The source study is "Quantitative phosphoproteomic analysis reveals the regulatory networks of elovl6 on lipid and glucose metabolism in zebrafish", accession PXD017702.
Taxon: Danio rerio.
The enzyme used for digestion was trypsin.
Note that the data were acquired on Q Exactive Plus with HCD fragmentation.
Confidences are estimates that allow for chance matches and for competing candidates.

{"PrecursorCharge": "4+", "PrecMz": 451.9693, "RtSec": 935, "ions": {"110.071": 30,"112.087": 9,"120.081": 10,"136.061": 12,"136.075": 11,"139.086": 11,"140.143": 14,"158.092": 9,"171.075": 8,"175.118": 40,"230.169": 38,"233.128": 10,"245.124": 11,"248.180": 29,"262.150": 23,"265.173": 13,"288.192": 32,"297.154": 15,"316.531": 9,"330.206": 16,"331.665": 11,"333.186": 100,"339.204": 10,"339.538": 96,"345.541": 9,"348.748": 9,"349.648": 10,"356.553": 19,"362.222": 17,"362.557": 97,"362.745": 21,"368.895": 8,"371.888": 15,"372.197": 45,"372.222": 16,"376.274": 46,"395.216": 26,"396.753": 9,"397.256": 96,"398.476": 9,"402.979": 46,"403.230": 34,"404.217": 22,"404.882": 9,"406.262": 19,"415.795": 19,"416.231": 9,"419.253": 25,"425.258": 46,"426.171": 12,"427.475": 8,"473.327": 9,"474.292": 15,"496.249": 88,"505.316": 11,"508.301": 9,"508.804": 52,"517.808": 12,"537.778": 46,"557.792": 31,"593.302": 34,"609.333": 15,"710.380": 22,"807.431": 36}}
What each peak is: 110.071 (imm. H); 112.087 (imm. R-NH3); 136.075 (imm. Y); 158.092 (y1-NH3); 175.118 (y1); 230.169 (whole tag); 245.124 (y2-NH3); 262.150 (y2); 297.154 (y5++); 331.665 (y6-H3PO4++); 333.186 (y3); 362.745 (b2++); 397.256 (b3-H3PO4++); 427.475 (prec-H3PO4++++); 474.292 (b5-H3PO4++); 496.249 (y4); 557.792 (b6-H3PO4++); 593.302 (y5)
First choice: (+229.16)-K(+229.16)HS(+79.97)PGS(+79.97)PYASR (0.99)
Mods: a TMT 6/10/11-plex tag on the N-terminus, a TMT 6/10/11-plex tag on K1, phosphorylation on S3 and phosphorylation on S6; Error: +0.3 ppm; Explained intensity: 36%; Bond coverage: 6 of 10; Protein: Cyclin-dependent kinase 12 (cdk12, F1R6Y1); Position in protein: 336-346; Order not shown by the fragments: K1-H2, S3-S6